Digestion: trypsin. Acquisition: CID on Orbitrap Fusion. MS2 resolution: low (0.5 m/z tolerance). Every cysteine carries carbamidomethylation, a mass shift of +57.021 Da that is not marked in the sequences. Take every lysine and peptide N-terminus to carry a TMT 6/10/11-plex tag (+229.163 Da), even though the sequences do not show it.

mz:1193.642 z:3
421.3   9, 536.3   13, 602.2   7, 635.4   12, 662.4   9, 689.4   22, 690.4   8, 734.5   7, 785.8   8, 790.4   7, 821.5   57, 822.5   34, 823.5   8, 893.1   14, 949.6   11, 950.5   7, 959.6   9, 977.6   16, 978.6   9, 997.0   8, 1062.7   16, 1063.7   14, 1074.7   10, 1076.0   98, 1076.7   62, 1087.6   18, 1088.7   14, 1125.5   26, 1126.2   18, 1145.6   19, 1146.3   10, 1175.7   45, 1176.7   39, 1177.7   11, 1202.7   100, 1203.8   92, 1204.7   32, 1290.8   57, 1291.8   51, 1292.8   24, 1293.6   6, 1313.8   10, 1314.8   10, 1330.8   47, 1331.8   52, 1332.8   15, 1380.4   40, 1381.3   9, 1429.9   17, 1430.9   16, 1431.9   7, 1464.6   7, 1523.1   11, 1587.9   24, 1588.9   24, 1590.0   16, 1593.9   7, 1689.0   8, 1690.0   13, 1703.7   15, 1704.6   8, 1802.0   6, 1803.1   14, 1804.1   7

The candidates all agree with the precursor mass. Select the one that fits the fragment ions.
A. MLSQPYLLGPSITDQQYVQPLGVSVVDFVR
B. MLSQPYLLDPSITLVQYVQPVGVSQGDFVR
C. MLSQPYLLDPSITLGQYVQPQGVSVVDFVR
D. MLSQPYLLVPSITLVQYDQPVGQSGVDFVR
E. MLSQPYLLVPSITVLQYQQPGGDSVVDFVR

Candidate C: MLSQPYLLDPSITLGQYVQPQGVSVVDFVR. Matches (b and y ions) = 12 for A, 14 for B, 20 for C, 9 for D and 10 for E.

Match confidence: firm, 99%
Fragment matches: y3 = 421.3, y4 = 536.3, y11++ = 602.2, y5 = 635.4, b4 = 689.4, b4 isotope = 690.4, y6 = 734.5, y7 = 821.5, y7 isotope = 822.5, b6 = 949.6, b6 isotope = 950.5, y9-H2O = 959.6, y9 = 977.6, y9 isotope = 978.6, y18++ = 997.0, b7 = 1062.7, b17++ = 1076.0, y10-H2O or y20-H2O++ = 1087.6, b18++ = 1125.5, y21++ = 1145.6, b8 = 1175.7, b8 isotope = 1176.7, y11 = 1202.7, y11 isotope = 1203.8, b9 = 1290.8, b9 isotope = 1291.8, y12-NH3 = 1313.8, y12-NH3 isotope = 1314.8, y12 = 1330.8, y13 = 1429.9, y13 isotope = 1430.9, b12 = 1587.9, b12 isotope = 1588.9, b13 = 1689.0, b14 = 1802.0